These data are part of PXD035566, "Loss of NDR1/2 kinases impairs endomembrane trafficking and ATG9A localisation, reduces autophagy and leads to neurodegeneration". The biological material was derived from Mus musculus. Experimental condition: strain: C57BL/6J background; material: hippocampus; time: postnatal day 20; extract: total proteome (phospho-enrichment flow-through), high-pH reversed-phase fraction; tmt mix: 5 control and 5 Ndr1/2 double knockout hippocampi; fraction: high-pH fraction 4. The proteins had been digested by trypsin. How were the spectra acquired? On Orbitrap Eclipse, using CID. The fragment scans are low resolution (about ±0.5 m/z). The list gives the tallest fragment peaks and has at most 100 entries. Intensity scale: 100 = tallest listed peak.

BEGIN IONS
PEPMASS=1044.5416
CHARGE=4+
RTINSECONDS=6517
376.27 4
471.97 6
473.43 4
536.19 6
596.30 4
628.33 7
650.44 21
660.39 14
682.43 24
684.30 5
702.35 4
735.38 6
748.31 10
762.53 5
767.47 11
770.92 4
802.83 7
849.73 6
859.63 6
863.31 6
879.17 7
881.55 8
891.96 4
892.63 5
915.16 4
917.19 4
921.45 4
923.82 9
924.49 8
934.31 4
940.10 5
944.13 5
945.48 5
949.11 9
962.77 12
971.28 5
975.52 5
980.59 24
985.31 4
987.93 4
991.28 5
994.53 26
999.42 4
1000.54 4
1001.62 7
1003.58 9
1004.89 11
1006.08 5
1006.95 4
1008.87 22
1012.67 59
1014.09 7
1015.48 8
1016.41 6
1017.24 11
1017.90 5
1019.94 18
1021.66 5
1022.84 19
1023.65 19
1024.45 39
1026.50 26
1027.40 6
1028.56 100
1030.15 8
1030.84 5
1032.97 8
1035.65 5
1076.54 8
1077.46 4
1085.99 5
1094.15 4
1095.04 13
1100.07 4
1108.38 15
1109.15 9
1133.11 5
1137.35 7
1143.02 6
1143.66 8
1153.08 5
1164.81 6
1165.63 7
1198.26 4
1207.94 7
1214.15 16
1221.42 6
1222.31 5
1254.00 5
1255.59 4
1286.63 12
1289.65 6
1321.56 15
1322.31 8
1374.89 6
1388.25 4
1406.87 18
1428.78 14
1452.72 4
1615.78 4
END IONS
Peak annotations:
1028.56  b(17)-H2O^2
1024.45  b(26)^3
1026.50  b(7)-H2O
994.53  y(15)^2
980.59  b(16)^2
682.43  b(10)^2
1406.87  y(23)^2
1214.15  b(29)^3
1321.56  b(22)^2 or y(21)^2
1108.38  y(17)^2
1428.78  b(24)^2
660.39  y(9)^2
1095.04  b(18)^2
1286.63  y(20)^2
767.47  b(12)^2 or y(11)^2
748.31  y(6)
923.82  b(15)^2
881.55  y(13)^2 or y(21)^3
1027.40  b(7)-H2O+i
536.19  y(4)
945.48  b(6)
1615.78  y(27)^2
Candidates, best first: {"[+229.1629]-GRYLPEVM[+15.9949]GDGLANQINNPEVEVDITK[+229.1629]PDM[+15.9949]TIR": 0.99}
Theoretical neutral mass: 4174.1444 Da
Cleavages seen: 10 of 32
Protein match: Glypican-1 (Gpc1, Q9QZF2)
Location: 421-453
Protein's organism: Mus musculus
Stretches of unproven order: G1-E6, V7-D10, G11-A13, N14-Q15, P19-D24, I25-T26, P28-D29, M30-R33